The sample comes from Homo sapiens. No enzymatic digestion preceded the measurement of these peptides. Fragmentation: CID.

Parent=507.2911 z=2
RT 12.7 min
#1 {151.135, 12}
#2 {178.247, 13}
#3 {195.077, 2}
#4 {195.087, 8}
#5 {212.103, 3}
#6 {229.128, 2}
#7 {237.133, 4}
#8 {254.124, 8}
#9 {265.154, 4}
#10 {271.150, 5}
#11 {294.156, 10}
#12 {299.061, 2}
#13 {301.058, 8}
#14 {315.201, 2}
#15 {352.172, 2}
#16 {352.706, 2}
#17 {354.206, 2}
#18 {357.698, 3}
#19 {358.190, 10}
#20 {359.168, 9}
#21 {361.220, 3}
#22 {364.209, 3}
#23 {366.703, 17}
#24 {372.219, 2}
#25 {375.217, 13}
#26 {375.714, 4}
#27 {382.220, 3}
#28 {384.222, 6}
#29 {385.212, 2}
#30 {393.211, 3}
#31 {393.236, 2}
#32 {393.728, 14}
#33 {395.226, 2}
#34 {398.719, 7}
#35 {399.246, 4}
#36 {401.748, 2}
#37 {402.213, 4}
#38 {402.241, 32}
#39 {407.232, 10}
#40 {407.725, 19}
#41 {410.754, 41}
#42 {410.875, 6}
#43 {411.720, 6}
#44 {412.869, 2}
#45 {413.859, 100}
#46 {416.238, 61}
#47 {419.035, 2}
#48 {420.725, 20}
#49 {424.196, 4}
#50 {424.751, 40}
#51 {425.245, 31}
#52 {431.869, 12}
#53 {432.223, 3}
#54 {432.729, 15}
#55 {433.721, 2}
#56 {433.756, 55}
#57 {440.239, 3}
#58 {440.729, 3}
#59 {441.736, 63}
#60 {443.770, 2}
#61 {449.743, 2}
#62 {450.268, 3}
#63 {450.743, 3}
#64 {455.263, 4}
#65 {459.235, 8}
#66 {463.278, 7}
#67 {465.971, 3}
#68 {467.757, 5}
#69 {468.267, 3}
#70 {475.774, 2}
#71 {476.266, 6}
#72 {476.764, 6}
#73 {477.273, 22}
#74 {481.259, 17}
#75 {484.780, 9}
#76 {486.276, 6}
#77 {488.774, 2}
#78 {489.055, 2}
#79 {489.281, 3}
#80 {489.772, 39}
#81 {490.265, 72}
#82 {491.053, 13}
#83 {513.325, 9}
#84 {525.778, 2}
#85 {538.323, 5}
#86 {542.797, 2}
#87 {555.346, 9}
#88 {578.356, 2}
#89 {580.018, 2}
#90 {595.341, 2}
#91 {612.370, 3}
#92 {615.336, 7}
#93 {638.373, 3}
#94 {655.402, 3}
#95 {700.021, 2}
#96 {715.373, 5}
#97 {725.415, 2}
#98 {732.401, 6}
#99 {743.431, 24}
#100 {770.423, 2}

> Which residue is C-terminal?
Phenylalanine [F].

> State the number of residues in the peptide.
8 amino acid residues.

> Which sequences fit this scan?
1. NRKRGHVF - very high

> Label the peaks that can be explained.
416.238 b(7)-NH3 2+ | 424.751 b(7) 2+ | 743.431 y(6) | 366.703 b(6)-NH3 2+ | 375.217 b(6) 2+ | 294.156 internal GHV | 555.346 b(4) | 254.124 b(2)-NH3 | 459.235 y(4) | 615.336 y(5) | 732.401 b(6)-NH3 | 271.150 b(2) | 538.323 b(4)-NH3 | 402.213 y(3) | 265.154 y(2) | 399.246 b(3) | 612.370 b(5) | 450.268 y(7) 2+ | 382.220 b(3)-NH3 | 595.341 b(5)-NH3 | 372.219 y(6) 2+

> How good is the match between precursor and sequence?
theoretical_mz=507.2912; error=-0.2 ppm.